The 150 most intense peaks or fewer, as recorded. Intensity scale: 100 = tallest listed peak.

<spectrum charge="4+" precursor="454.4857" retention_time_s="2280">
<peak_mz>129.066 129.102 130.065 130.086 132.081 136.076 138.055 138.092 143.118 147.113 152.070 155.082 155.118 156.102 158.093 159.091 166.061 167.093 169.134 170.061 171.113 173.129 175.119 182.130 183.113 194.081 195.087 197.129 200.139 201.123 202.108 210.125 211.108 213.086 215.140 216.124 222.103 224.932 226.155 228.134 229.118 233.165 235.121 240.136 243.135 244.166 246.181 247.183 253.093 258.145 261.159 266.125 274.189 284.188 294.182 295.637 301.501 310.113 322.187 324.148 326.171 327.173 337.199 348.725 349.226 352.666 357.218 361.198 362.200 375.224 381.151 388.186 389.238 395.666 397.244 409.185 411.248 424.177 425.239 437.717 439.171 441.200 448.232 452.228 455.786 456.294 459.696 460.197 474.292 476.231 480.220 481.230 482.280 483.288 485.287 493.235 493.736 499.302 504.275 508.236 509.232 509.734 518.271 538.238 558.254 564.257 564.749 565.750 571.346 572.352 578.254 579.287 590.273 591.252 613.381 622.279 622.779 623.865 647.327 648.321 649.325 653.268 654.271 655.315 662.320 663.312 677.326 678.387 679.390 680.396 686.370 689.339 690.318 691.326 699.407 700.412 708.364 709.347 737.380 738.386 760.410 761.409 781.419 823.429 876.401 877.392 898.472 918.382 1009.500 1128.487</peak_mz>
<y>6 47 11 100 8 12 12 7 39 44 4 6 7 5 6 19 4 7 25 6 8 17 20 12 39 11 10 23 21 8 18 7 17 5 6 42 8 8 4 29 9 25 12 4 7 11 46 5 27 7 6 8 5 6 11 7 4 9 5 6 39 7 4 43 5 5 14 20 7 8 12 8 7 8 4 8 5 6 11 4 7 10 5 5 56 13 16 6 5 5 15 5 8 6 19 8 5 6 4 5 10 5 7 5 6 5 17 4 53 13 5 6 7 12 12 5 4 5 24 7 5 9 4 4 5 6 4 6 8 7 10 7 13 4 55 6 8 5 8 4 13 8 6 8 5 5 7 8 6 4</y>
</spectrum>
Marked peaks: 129.10 y_1-H2O, 130.09 y_1-NH3, 147.11 y_1, 159.09 W immonium, 200.14 a_2, 210.13 b_2-H2O, 211.11 b_2-NH3, 228.13 b_2, 246.18 y_2, 247.18 y_2 M+1, 266.13 internal-AGH, 310.11 internal-GHD, 326.17 internal-PVE, 327.17 internal-PVE M+1, 357.22 y_3-H2O, 375.22 y_3, 381.15 internal-AGHD, 409.19 internal-GHDV, 425.24 internal-PVEV, 439.17 internal-WHD, 441.20 internal-DPVE, 474.29 y_4, 538.24 internal-HDVW, 571.35 y_5, 572.35 y_5 M+1, 662.32 b_12-H2O^2+, 686.37 y_6, 689.34 b_7-H2O, 690.32 b_7-NH3, 691.33 b_7-NH3 M+1, 709.35 y_12^2+, 823.43 y_7
Suggested sequence: VQVAGHDVWHDPVEVK, probability 99%
Formula: C82H123N23O24
Calculated monoisotopic mass: 1813.9111 Da
Precursor error: +1.4 ppm
Bonds covered: 9 of 15
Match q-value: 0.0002
Precursor neutral mass: 1813.914 Da
Order taken from the database: V1-Q2, V3-A4, G5-W9

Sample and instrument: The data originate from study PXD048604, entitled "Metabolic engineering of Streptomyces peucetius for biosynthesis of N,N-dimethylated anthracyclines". Sample: Streptomyces peucetius subsp. caesius. Proteolysis was carried out with trypsin. Instrument = Q Exactive HF; fragmentation = HCD.